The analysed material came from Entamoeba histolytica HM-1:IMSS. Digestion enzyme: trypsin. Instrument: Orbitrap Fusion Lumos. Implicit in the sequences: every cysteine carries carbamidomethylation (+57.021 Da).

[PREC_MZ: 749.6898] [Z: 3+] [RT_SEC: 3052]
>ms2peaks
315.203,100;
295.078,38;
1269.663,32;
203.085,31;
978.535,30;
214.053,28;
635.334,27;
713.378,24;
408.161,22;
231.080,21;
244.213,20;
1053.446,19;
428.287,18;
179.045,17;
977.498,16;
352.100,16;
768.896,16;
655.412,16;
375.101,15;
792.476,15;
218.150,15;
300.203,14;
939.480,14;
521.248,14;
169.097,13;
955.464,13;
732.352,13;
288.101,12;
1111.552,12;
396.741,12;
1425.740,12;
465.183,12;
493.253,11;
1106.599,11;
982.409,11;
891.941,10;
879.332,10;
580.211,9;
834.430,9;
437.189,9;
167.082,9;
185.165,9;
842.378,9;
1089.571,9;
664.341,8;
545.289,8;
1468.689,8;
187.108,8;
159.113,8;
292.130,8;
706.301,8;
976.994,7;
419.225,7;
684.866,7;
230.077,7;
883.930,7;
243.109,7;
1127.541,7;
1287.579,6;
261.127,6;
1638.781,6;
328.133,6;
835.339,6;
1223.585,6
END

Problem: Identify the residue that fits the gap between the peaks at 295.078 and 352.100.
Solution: Gap: 57.022 | Match: glycine (G) | Residue mass: 57.021

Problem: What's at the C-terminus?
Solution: K, that is, lysine.

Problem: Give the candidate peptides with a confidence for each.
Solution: M[+15.9949]M[+15.9949]GLDNQGVYQGEHGGILPAK - 0.99

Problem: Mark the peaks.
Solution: int PA at 169.097 | y2+ at 218.150 | int DN at 230.077 | b2-CH4SO+ at 231.080 | int NQ at 243.109 | b3-CH4SO+ at 288.101 | int YQ at 292.130 | b2+ at 295.078 | y3+ at 315.203 | b3+ at 352.100 | y8++ at 396.741 | y4+ at 428.287 | a4+ at 437.189 | b4+ at 465.183 | y11-NH3++ at 545.289 | b5+ at 580.211 | y12++ at 635.334 | y7+ at 655.412 | y13++ at 684.866 | y14++ at 713.378 | y15-NH3++ at 768.896 | y8+ at 792.476 | y16++ at 834.430 | b8+ at 879.332 | y17++ at 891.941 | y18-H2O++ at 939.480 | y19++ at 976.994 | y19++ M+1 at 977.498 | y10+ at 978.535 | y11-NH3+ at 1089.571 | y11+ at 1106.599 | y12+ at 1269.663 | y14+ at 1425.740